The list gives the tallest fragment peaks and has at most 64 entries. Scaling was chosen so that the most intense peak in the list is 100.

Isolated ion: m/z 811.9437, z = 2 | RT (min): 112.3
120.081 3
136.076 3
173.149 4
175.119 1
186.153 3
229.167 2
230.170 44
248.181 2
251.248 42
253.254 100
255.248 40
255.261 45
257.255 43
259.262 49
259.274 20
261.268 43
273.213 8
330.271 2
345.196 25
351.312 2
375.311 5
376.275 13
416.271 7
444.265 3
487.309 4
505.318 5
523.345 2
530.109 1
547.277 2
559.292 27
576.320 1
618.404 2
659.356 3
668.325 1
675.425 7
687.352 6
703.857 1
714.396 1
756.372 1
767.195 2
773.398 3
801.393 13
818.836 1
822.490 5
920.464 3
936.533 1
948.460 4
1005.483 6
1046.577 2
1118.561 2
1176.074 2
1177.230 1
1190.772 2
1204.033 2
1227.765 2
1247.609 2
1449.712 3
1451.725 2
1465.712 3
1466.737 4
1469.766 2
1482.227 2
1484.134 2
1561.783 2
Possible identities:
1. [+229.1629]-DVDQNFGLEK[+229.1629] (99%)
Modifications: a TMT 6/10/11-plex tag on the N-terminus and a TMT 6/10/11-plex tag on K10
Precursor error: +0.7 ppm
Matched intensity: 29%
Stretches of unproven order: none
Ion assignments: 120.081 [imm(F)]; 230.170 [intact tag]; 345.196 [b1]; 376.275 [y1]; 416.271 [a2]; 444.265 [b2]; 487.309 [y2-H2O]; 505.318 [y2]; 559.292 [b3]; 618.404 [y3]; 659.356 [a4]; 675.425 [y4]; 687.352 [b4]; 773.398 [a5]; 801.393 [b5]; 822.490 [y5]; 920.464 [a6]; 936.533 [y6]; 948.460 [b6]; 1005.483 [b7]; 1046.577 [y7-H2O]; 1118.561 [b8]; 1247.609 [b9]

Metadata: The sample was sourced from Mytilus galloprovincialis. Sample details: material: oocytes; multiplexed conditions: seawater control, DMSO 1.5 M, ethylene glycol 1.5 M, each cryoprotectant with flash freezing or monitored slow freezing; fraction: 3. Digestion enzyme: trypsin. The mass spectrometer used for acquisition was LTQ Orbitrap Elite.